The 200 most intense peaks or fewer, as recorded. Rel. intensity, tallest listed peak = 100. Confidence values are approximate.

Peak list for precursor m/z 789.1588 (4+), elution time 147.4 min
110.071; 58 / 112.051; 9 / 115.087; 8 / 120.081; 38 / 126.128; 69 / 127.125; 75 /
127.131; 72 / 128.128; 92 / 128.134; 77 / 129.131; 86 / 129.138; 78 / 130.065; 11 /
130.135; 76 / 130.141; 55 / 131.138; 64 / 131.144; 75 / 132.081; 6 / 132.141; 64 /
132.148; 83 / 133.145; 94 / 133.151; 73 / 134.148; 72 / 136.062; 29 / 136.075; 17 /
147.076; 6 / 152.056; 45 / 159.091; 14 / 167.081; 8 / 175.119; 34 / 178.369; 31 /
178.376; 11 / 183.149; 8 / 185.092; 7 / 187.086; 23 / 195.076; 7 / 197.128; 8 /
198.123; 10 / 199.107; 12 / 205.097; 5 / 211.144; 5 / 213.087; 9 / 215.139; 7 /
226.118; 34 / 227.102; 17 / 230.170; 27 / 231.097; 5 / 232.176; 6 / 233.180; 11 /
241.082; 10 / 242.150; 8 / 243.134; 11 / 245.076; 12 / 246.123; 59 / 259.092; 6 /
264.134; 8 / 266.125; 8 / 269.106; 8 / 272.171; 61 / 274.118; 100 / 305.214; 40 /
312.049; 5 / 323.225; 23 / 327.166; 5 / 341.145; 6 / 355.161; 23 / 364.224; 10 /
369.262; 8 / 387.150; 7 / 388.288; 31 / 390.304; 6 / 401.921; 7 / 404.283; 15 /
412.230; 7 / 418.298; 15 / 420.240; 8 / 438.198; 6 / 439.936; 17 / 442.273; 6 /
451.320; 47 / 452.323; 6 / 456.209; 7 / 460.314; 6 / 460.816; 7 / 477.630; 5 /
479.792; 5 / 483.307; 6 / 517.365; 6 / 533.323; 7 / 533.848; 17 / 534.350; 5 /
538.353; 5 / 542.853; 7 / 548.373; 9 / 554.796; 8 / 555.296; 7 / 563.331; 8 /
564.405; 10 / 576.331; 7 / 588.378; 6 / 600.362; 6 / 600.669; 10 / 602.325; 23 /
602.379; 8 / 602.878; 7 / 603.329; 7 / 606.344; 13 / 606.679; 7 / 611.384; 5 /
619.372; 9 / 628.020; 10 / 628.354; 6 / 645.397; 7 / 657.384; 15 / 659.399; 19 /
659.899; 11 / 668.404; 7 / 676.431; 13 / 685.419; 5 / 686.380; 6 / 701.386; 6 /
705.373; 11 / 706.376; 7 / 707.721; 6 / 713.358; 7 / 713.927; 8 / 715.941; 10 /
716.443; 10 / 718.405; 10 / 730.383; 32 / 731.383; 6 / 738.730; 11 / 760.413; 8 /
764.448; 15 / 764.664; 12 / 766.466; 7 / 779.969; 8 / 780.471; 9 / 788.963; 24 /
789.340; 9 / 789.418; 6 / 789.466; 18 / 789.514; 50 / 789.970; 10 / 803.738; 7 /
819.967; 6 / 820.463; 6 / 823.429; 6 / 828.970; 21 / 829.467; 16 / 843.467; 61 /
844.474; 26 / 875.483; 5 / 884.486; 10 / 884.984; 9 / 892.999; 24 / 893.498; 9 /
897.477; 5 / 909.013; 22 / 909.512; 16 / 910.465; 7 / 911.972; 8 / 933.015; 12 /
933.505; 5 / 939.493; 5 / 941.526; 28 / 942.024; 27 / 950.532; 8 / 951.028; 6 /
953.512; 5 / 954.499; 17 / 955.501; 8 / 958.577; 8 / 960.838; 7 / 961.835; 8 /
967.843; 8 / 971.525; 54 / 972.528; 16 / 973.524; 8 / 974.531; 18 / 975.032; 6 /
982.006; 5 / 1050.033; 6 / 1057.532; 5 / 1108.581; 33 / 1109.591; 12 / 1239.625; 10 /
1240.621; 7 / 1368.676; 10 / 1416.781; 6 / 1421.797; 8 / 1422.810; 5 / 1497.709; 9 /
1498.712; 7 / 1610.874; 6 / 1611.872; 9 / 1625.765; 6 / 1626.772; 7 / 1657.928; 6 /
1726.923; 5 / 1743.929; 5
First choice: (+304.21)-K(+304.21)LS(+79.97)FHNLQEEMHQLQGQLER 0.99
PTMs: a TMTpro tag on the N-terminus, a TMTpro tag on K1 and phosphorylation on S3
Calculated monoisotopic mass: 3152.6087 Da
Error: -0.8 ppm
Matched intensity: 54%
Protein match: Golgb1 protein (Golgb1, B2RWW2)
Residues: 340-359
Species: Mus musculus
Measured neutral mass: 3152.606 Da
Residues the ladder does not order: L2-L7, G16-E19
Fragment matches: 110.071 immonium H; 120.081 immonium F; 126.128 tag reporter; 127.125 tag reporter; 127.131 tag reporter; 128.128 tag reporter; 128.134 tag reporter; 129.131 tag reporter; 129.138 tag reporter; 130.135 tag reporter; 130.141 tag reporter; 131.138 tag reporter; 131.144 tag reporter; 132.141 tag reporter; 132.148 tag reporter; 133.145 tag reporter; 133.151 tag reporter; 134.148 tag reporter; 175.119 y1; 305.214 intact tag; 369.262 b1++; 387.150 internal QEE; 460.314 b3-H3PO4++; 460.816 b3-H3PO4++ M+1; 533.848 b4-H3PO4++; 534.350 b4-H3PO4++ M+1; 554.796 y9++; 555.296 y9++ M+1; 602.325 y5; 602.379 b5-H3PO4++; 602.878 b5-H3PO4++ M+1; 603.329 y5 M+1; 659.399 b6-H3PO4++; 659.899 b6-H3PO4++ M+1; 713.358 y6-NH3; 715.941 b7-H3PO4++; 716.443 b7-H3PO4++ M+1; 730.383 y6; 731.383 y6 M+1; 764.664 prec-H3PO4++++; 779.969 b8-H3PO4++; 780.471 b8-H3PO4++ M+1; 843.467 y7; 844.474 y7 M+1; 909.013 b10-H3PO4++; 909.512 b10-H3PO4++ M+1; 953.512 y8-H2O; 954.499 y8-NH3; 955.501 y8-NH3 M+1; 971.525 y8; 972.528 y8 M+1; 973.524 y8 M+2; 974.531 b11-H3PO4++; 975.032 b11-H3PO4++ M+1; 1108.581 y9; 1109.591 y9 M+1; 1239.625 y10; 1240.621 y10 M+1; 1368.676 y11; 1497.709 y12; 1498.712 y12 M+1; 1625.765 y13; 1626.772 y13 M+1

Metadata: Species: Mus musculus. Recorded for this sample: material: pancreas tissue; extract: phosphopeptide enrichment (Fe-NTA). Proteolysis was carried out with trypsin. The instrument in this experiment was Orbitrap Fusion Lumos; ions were fragmented by HCD.